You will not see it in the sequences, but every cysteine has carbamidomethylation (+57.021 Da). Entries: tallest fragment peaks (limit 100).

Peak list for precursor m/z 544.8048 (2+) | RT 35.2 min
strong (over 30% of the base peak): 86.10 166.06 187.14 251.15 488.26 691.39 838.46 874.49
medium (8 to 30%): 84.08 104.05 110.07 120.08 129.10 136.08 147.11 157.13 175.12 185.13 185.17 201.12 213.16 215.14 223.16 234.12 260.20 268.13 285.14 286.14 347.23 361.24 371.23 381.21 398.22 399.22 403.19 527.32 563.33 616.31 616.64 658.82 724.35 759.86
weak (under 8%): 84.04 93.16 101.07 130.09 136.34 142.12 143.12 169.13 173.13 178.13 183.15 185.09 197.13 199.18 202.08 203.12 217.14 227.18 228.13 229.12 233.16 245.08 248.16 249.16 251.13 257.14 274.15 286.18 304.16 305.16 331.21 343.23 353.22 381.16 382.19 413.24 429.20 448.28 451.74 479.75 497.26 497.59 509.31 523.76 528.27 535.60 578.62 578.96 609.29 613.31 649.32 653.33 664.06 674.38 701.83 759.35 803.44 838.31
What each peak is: 175.12 is y1 +R | 563.33 is y5 | 691.39 is y6 +Q | 838.46 is y7 +F | 488.26 is y8++ +H | 251.15 is b2 +IH | 398.22 is b3 +F | 305.16 is y2-NH3 | 479.75 is y8-NH3++ | 223.16 is a2 | 84.04 is Q-NH3 immonium | 86.10 is L/I immonium | 101.07 is Q immonium | 110.07 is H immonium | 120.08 is F immonium
Candidate sequences: {"IHFQGLAFR": "very high"}
PTMs: none; Chemical formula: C52H77N15O11; Calculated mass: 1087.5927 Da; Error: +2.2 ppm; Bond coverage: 5 of 8; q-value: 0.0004; Species: Psylliodes chrysocephalus; Measured neutral mass: 1087.595 Da; Residues whose order the peaks leave open: G5-F8

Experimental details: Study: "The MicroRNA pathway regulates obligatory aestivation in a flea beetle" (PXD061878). Source organism: Psylliodes chrysocephalus. The sample: material: whole body, adult females (pool of 4). Digested with trypsin. Fragmentation: HCD; instrument: Q Exactive.